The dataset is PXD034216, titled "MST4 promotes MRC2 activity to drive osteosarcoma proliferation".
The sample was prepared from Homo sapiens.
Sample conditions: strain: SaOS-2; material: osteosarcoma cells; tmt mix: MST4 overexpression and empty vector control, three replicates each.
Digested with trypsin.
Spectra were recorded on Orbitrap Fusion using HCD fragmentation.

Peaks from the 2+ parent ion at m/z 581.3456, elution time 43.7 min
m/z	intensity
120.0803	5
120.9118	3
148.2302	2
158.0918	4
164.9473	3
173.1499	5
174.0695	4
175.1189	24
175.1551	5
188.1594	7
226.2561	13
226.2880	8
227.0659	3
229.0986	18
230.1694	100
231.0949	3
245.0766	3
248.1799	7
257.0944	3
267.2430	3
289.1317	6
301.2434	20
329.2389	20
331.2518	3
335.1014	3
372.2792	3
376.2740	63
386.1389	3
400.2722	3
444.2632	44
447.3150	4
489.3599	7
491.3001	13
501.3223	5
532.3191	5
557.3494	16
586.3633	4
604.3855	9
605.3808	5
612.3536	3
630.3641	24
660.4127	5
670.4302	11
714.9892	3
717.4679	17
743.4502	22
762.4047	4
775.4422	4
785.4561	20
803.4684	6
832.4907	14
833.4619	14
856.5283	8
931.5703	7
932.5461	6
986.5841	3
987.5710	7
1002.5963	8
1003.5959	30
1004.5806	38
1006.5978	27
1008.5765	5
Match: (tmt)-VATELIMR
Assignment confidence: firm, 99%
Lower-ranked matches: nothing close
Molecular formula: C48[13C]4H93N12[15N]O14S
Share of listed intensity explained: 37%
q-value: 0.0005
Protein match: Ras-related protein Rab-43 (RAB43, Q86YS6)
Protein positions: 176-183
Annotation:
120.0803	5	n/a
120.9118	3	n/a
148.2302	2	n/a
158.0918	4	y1-NH3
164.9473	3	n/a
173.1499	5	n/a
174.0695	4	n/a
175.1189	24	y1
175.1551	5	n/a
188.1594	7	n/a
226.2561	13	n/a
226.2880	8	n/a
227.0659	3	n/a
229.0986	18	n/a
230.1694	100	intact tag
231.0949	3	n/a
245.0766	3	n/a
248.1799	7	n/a
257.0944	3	n/a
267.2430	3	n/a
289.1317	6	y2-NH3
301.2434	20	a1
329.2389	20	b1
331.2518	3	n/a
335.1014	3	n/a
372.2792	3	a2
376.2740	63	n/a
386.1389	3	n/a
400.2722	3	b2
444.2632	44	n/a
447.3150	4	n/a
489.3599	7	n/a
491.3001	13	n/a
501.3223	5	b3
532.3191	5	y4
557.3494	16	n/a
586.3633	4	n/a
604.3855	9	n/a
605.3808	5	n/a
612.3536	3	b4-H2O
630.3641	24	b4
660.4127	5	n/a
670.4302	11	n/a
714.9892	3	n/a
717.4679	17	n/a
743.4502	22	b5
762.4047	4	y6
775.4422	4	n/a
785.4561	20	n/a
803.4684	6	n/a
832.4907	14	n/a
833.4619	14	y7
856.5283	8	b6
931.5703	7	n/a
932.5461	6	n/a
986.5841	3	n/a
987.5710	7	b7
1002.5963	8	n/a
1003.5959	30	n/a
1004.5806	38	n/a
1006.5978	27	n/a
1008.5765	5	n/a